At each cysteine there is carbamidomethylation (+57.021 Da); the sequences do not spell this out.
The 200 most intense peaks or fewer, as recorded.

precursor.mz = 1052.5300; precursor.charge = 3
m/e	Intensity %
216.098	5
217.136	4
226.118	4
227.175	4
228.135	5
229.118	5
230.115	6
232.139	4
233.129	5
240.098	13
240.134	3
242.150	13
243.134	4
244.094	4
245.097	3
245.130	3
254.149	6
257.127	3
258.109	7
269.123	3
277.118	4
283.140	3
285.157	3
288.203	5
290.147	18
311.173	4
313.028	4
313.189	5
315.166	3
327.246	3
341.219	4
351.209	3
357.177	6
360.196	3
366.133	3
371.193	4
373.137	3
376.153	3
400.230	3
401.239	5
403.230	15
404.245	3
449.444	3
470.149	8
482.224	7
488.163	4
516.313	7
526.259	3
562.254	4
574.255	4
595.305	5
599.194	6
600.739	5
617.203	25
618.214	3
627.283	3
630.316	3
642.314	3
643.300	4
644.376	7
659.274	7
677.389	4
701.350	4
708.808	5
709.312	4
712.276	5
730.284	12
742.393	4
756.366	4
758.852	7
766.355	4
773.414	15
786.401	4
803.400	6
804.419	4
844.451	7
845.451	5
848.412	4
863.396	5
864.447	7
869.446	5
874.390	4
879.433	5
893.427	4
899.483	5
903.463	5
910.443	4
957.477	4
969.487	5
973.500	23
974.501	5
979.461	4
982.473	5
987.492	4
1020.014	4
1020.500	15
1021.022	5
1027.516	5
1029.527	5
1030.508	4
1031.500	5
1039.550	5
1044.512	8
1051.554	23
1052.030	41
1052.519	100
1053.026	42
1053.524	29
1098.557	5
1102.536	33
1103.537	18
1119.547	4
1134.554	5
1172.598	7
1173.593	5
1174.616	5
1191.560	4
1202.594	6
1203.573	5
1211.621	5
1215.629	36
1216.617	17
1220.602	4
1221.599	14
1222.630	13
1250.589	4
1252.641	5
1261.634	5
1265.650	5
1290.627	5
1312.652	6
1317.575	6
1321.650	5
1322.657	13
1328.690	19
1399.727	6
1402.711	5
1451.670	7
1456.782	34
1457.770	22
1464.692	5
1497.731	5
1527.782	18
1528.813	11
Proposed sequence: [Acetyl]-SQDDEIGDGTTGVVVLAGALLEEAEQLLDR 80%
Measured neutral mass: 3154.568 Da
Fragment assignments: 1052.519 p 3+, 1215.629 y10, 1456.782 y13, 1102.536 y9, 617.203 b5, 973.500 y8, 1328.690 y11, 1527.782 y14, 290.147 y2, 1103.537 y9 isotope, 773.414 y6, 403.230 y3, 240.098 b2-H2O, 242.150 int(QL), 730.284 b6, 470.149 b4-H2O, 516.313 y4, 844.451 y7, 258.109 b2, 644.376 y5, 1399.727 y12, 599.194 b5-H2O, 230.115 a2, 845.451 y7 isotope, 313.189 int(LAGA), 974.501 y8 isotope, 216.098 int(QD-CO), 712.276 b6-H2O, 229.118 int(LD), 341.219 int(VLAG), 488.163 b4, 244.094 int(QD), 227.175 int(LL), 371.193 int(EQL), 243.134 int(EI), 373.137 b3

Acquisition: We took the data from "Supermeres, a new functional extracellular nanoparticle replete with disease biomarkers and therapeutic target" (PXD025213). Sample species: Homo sapiens. Protease: trypsin. Acquisition details: instrument Q Exactive Plus, fragmentation HCD.